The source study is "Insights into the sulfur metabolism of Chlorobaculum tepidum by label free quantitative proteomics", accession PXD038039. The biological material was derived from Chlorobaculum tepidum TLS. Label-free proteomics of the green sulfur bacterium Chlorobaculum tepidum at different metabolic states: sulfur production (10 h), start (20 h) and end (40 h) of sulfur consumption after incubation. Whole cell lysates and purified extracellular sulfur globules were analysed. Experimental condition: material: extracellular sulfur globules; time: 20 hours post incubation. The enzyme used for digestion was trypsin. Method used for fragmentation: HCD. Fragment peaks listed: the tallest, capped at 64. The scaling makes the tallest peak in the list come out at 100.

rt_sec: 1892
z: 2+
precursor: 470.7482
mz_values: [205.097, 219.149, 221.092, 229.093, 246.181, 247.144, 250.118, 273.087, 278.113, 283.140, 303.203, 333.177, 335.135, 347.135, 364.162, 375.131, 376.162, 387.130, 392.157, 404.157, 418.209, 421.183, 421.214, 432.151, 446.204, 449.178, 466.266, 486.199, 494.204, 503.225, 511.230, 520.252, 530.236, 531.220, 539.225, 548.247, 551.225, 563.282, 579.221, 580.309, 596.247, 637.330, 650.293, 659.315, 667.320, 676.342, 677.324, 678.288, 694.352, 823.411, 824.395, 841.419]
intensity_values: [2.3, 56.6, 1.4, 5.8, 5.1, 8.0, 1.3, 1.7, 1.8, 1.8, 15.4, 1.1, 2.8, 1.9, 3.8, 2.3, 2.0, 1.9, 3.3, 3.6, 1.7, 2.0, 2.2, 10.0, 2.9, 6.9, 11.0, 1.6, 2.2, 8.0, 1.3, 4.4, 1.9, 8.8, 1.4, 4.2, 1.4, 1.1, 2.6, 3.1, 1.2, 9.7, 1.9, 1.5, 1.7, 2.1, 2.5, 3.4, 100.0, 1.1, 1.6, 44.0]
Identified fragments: {"y2 +VK": 246.181, "y3 +G": 303.203, "y4 +Y": 466.266, "y5 +N": 580.309, "y6 +G": 637.330, "y7 +G": 694.352, "y8 +F": 841.419, "y8 2+": 421.214, "b2 +VF": 247.144, "y5-NH3": 563.282, "y7-NH3": 677.324, "y8-NH3": 824.395, "b7-NH3": 678.288, "a2": 219.149, "int. FG": 205.097, "int. YG": 221.092, "int. GGN": 229.093, "int. NY-CO": 250.118, "int. NY": 278.113, "int. GNY": 335.135, "int. FGGN": 376.162, "int. GGNY": 392.157}
Assignment: VFGGNYGVK
Certainty: confident, 99%
Elemental formula: C44H65N11O12; Calculated mass: 939.4814 Da; Error: +0.5 ppm; Bonds covered: 7 of 8; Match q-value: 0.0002; Source protein: Uncharacterized protein (CT1804, Q8KBI3); Protein positions: 171-179; Order not shown by the fragments: V8-K9